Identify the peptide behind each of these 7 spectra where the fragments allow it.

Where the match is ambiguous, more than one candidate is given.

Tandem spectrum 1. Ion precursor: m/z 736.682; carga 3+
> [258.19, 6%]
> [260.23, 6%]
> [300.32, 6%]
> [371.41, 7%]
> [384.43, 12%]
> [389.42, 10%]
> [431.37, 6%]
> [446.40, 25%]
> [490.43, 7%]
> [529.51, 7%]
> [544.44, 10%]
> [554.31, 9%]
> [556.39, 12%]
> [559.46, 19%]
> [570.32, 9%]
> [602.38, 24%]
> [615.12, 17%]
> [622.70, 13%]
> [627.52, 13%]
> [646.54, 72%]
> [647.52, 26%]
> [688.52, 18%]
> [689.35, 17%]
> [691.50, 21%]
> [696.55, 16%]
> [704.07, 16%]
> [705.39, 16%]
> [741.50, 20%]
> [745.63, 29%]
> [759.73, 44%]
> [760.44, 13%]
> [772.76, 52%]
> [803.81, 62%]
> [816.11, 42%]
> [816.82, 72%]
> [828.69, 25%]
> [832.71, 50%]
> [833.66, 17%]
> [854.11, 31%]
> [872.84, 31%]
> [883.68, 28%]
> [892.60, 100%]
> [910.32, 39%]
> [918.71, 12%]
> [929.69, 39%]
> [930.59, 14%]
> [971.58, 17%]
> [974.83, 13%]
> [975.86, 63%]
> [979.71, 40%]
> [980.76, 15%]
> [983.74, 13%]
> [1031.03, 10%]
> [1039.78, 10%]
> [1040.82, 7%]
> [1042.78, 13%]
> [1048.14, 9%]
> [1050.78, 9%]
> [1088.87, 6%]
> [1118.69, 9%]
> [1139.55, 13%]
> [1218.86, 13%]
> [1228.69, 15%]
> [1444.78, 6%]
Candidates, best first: {"GAEPSC(cam)PQ(deam)GSWAFSVSLGELK": 0.60, "GAEPSC(cam)PQGSWAFSVSLGELK picked at isotope +1": 0.10}
Fragment annotation (first sequence): 260.23 = y2, 389.42 = y3, 446.40 = y4, 559.46 = y5, 646.54 = y6, 745.63 = y7, 832.71 = y8, 979.71 = y9, 490.43 = y9²⁺, 1050.78 = y10, 803.81 = y15²⁺, 975.86 = y18²⁺, 258.19 = b3, 602.38 = b6, 910.32 = b18²⁺, 371.41 = y3-H2O, 918.71 = y17-H2O²⁺, 816.82 = b16-H2O²⁺, 647.52 = y6+i, 833.66 = y8+i, 980.76 = y9+i

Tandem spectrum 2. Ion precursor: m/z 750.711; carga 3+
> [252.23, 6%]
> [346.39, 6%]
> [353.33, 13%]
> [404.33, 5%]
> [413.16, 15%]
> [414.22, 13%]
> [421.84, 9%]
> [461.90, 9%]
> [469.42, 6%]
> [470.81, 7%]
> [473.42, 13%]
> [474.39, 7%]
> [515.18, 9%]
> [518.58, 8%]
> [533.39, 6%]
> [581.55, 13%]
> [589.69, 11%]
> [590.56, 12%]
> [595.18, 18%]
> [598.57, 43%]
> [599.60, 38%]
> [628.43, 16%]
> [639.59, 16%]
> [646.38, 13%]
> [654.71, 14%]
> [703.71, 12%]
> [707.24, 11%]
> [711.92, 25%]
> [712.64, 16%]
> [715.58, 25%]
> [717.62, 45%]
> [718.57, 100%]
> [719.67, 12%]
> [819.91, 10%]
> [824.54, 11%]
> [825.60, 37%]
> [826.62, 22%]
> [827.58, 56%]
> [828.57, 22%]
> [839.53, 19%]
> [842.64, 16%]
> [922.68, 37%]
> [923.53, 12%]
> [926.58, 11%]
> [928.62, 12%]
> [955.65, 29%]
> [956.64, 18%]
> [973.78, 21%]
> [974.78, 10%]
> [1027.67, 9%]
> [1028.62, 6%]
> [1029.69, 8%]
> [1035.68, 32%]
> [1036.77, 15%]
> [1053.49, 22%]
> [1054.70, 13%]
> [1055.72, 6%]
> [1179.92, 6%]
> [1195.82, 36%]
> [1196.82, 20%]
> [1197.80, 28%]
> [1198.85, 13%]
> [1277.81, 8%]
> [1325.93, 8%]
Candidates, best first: {"RSS(ph)SDLITLPATTPPC(cam)PTKK": 0.35, "RS(ph)SSDLITLPATTPPC(cam)PTKK": 0.30, "RSSS(ph)DLITLPATTPPC(cam)PTKK": 0.25, "RSSSDLIT(ph)LPATTPPC(cam)PTKK": 0.05}
Fragment annotation (first sequence): 473.42 = y4, 827.58 = y7, 928.62 = y8, 1029.69 = y9, 1197.80 = y11, 819.91 = y15²⁺, 839.53 = b7, 470.81 = b8²⁺, 1053.49 = b9, 590.56 = y11-H2O²⁺, 628.43 = b6-H3PO4, 842.64 = b8-H3PO4, 421.84 = b8-H3PO4²⁺, 955.65 = b9-H3PO4, 1035.68 = b9-H2O, 703.71 = b13-H2O²⁺, 717.62 = precursor-H3PO4³⁺, 828.57 = y7+i, 956.64 = b9-H3PO4+i, 1036.77 = b9-H2O+i, 1198.85 = y11+i

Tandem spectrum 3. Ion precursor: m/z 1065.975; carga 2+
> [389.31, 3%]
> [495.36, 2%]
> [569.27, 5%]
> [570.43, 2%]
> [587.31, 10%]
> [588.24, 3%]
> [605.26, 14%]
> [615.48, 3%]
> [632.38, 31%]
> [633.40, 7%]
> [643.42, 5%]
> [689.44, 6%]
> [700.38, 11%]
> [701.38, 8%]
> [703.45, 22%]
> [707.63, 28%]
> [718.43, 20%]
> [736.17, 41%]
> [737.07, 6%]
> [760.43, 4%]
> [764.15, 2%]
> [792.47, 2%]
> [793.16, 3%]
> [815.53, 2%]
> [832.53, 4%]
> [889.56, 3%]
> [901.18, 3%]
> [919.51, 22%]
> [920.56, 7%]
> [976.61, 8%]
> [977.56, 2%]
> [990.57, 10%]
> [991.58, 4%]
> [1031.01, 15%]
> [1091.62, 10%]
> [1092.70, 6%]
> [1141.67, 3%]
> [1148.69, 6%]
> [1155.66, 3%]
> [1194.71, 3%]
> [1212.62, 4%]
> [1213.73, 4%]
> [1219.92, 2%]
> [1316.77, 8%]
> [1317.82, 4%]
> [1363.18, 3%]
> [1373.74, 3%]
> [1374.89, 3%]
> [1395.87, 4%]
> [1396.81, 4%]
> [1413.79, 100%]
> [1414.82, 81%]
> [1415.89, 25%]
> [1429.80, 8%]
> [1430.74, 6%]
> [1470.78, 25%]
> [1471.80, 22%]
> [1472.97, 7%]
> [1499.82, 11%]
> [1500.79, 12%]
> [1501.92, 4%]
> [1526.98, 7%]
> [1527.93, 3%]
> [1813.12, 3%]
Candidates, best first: {"(cam)-SEDSELPPQTASEAPSEGSR": 0.30, "SE(cam)DSELPPQTASEAPSEGSR": 0.20, "SED(cam)SELPPQTASEAPSEGSR": 0.15, "SEDSE(cam)LPPQTASEAPSEGSR": 0.10}
Fragment annotation (first sequence): 632.38 = y6, 703.45 = y7, 832.53 = y8, 919.51 = y9, 990.57 = y10, 1091.62 = y11, 1316.77 = y13, 1413.79 = y14, 707.63 = y14²⁺, 1526.98 = y15, 764.15 = y15²⁺, 389.31 = b3, 605.26 = b5, 718.43 = b6, 1141.67 = b10, 1212.62 = b11, 1499.82 = b14, 615.48 = y6-NH3, 1395.87 = y14-H2O, 587.31 = b5-H2O, 700.38 = b6-H2O, 1194.71 = b11-H2O, 588.24 = b5-H2O+i, 633.40 = y6+i, 920.56 = y9+i, 991.58 = y10+i, 1092.70 = y11+i, 1213.73 = b11+i, 1317.82 = y13+i, 1414.82 = y14+i, 1500.79 = b14+i, 1527.93 = y15+i

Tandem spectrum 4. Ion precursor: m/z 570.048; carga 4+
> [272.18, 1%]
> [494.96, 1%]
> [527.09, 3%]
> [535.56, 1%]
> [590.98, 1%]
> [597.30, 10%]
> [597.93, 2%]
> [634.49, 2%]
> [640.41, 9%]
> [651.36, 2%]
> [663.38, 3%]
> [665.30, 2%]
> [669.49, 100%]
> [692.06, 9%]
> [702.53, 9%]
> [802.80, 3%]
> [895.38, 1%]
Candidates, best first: {"DGVSEGQFQQ(deam)VLHHELLAIR": 0.45, "DGVSEGQFQ(deam)QVLHHELLAIR": 0.15, "DGVSEGQ(deam)FQQVLHHELLAIR": 0.10, "DGVSEGQFQQVLHHELLAIR picked at isotope +1": 0.05}
Fragment annotation (first sequence): 802.80 = y13²⁺, 669.49 = y17³⁺, 702.53 = y18³⁺, 527.09 = b6-H2O, 597.30 = y15³⁺ or b16-NH3³⁺, 640.41 = y16³⁺ or b17³⁺

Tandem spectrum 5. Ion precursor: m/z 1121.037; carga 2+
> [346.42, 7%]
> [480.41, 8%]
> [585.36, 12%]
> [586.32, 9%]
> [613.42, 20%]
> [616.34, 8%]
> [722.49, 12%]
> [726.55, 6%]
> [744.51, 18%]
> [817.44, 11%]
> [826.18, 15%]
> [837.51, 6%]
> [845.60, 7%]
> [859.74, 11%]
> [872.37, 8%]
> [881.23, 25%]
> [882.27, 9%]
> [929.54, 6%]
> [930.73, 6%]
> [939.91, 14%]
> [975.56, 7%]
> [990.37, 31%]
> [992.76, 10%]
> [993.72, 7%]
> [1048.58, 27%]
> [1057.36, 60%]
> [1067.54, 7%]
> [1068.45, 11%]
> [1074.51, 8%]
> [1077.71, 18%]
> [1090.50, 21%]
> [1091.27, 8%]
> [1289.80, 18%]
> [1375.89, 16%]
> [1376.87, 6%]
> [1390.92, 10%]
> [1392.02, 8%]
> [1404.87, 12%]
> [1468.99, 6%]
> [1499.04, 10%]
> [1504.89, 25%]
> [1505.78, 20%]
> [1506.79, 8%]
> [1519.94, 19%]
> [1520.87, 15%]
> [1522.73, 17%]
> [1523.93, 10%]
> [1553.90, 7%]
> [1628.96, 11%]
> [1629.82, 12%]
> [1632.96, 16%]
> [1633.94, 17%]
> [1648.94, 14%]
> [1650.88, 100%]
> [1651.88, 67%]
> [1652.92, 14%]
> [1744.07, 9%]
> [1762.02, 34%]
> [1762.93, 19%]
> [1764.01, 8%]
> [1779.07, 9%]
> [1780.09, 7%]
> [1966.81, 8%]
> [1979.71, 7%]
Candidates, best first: {"YVTVQPYTSQSKDEIGFEK with a sodium ion in place of a proton (+21.982 Da); the site is not settled": 0.90}
Fragment annotation: 480.41 = y4, 722.49 = y6, 859.74 = y7, 1289.80 = y11, 1390.92 = y12, 1553.90 = y13, 1650.88 = y14, 826.18 = y14²⁺, 1779.07 = y15, 939.91 = y16²⁺, 990.37 = y17²⁺, 1519.94 = b13, 1648.94 = b14, 1762.02 = b15, 1632.96 = y14-H2O, 881.23 = y15-H2O²⁺, 930.73 = y16-H2O²⁺, 346.42 = b3-H2O, 1744.07 = b15-H2O, 1392.02 = y12+i, 1520.87 = b13+i, 1651.88 = y14+i, 1762.93 = b15+i, 1780.09 = y15+i

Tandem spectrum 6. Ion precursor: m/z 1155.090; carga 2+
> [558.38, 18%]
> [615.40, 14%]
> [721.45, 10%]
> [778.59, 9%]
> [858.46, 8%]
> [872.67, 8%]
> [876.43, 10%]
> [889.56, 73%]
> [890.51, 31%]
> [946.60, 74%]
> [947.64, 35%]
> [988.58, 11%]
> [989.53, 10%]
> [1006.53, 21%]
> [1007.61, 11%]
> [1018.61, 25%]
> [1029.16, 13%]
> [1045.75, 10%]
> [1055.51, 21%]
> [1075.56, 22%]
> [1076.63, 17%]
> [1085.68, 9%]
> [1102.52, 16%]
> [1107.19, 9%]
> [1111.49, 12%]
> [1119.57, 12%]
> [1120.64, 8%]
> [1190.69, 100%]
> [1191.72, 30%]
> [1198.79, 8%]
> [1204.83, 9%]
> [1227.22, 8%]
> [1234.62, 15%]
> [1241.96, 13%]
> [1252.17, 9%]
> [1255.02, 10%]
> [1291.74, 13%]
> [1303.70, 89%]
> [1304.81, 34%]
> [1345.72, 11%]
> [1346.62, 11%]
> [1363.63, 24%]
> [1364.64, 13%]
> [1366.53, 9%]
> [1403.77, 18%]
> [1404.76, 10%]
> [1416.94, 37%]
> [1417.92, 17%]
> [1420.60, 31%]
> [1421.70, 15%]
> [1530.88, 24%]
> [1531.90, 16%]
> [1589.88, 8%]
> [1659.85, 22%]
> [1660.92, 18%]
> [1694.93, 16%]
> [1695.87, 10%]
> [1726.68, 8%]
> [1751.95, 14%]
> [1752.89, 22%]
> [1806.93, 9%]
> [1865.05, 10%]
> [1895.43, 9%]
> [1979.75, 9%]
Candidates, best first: unassigned

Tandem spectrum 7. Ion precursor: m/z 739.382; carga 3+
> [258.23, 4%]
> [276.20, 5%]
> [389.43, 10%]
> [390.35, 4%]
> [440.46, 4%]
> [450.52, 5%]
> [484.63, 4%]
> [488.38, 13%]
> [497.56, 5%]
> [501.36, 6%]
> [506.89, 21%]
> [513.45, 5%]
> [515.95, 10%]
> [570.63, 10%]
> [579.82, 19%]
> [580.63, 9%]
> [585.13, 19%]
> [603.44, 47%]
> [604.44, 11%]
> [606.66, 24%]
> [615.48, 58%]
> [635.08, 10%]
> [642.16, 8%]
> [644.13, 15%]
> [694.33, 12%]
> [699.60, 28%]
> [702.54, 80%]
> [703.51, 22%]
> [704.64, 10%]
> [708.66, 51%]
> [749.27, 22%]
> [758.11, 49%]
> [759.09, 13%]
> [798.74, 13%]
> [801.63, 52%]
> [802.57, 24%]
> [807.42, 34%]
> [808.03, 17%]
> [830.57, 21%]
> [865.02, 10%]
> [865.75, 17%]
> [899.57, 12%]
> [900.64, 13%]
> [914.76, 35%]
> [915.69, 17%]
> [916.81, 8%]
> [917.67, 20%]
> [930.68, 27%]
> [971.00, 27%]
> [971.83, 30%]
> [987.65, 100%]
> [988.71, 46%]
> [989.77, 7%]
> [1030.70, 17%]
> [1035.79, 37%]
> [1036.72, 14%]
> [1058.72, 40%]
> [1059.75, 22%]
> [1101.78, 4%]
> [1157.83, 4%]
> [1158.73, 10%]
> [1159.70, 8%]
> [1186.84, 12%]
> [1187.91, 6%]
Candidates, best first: {"KQEN(deam)SELSLQAGEVVDVIEK": 0.50, "KQ(deam)ENSELSLQAGEVVDVIEK": 0.45}
Fragment annotation (first sequence): 276.20 = y2, 389.43 = y3, 488.38 = y4, 603.44 = y5, 702.54 = y6, 801.63 = y7, 930.68 = y8, 987.65 = y9, 1058.72 = y10, 1186.84 = y11, 694.33 = y13²⁺, 501.36 = b4, 830.57 = b7, 917.67 = b8, 1030.70 = b9, 515.95 = b9²⁺, 1158.73 = b10, 579.82 = b10²⁺, 615.48 = b11²⁺, 644.13 = b12²⁺, 708.66 = b13²⁺, 758.11 = b14²⁺, 807.42 = b15²⁺, 865.02 = b16²⁺, 914.76 = b17²⁺, 971.00 = b18²⁺, 1035.79 = b19²⁺, 258.23 = y2-H2O, 585.13 = y11-H2O²⁺, 899.57 = b8-H2O, 606.66 = b11-H2O²⁺, 635.08 = b12-H2O²⁺, 699.60 = b13-H2O²⁺, 798.74 = b15-H2O²⁺, 390.35 = y3+i, 604.44 = y5+i, 703.51 = y6+i, 988.71 = y9+i, 1059.75 = y10+i, 1159.70 = b10+i, 1187.91 = y11+i

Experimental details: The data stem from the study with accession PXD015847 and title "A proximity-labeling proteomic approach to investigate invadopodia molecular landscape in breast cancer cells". Sample species: Homo sapiens. BioID proximity biotinylation was used to map the in-cell neighbours of the invadopodia protein Tks5 in MDA-MB-231 breast cancer cells seeded on gelatin. Biotinylated proteins captured from cells expressing full-length Tks5-BirA*, PX-domain-deleted Tks5-BirA* (short form, not localized to invadopodia) or BirA* alone were compared by label-free quantification, with biological duplicates each injected three times. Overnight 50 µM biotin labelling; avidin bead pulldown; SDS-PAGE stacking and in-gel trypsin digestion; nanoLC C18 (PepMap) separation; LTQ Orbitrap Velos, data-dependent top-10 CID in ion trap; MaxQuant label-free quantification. Proteolysis: trypsin. Tandem mass spectra were obtained on LTQ Orbitrap Velos. MS2 resolution: low (0.5 m/z tolerance).